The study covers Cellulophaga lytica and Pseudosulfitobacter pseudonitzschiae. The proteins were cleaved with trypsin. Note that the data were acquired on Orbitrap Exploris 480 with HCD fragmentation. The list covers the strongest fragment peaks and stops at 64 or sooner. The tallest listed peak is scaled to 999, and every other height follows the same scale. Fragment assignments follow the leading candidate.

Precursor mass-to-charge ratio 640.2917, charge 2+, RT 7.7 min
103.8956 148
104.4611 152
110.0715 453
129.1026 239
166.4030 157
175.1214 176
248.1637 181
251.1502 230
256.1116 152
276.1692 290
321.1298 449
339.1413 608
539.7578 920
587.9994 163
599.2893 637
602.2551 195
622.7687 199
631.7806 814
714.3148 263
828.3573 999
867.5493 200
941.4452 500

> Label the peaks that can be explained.
y1 175.12, y2 276.17, y5 599.29, y6 714.31, y7 828.36, y8 941.45, y9++ 539.76, b3 339.14, b3-H2O 321.13, prec-NH3++ 631.78, internal HI 251.15, Imm-H 110.07

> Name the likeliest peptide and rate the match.
SNHINDHGETR, probability 0.99

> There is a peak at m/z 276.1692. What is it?
Peak m/z 276.1692 -> y2: the last 2 residues (TR), charge 1+.

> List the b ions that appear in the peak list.
b3.

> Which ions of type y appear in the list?
y1, y2, y5, y6, y7, y8 and y9.

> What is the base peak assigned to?
Peak m/z 828.3573 -> y7: the last 7 residues (NDHGETR), charge 1+.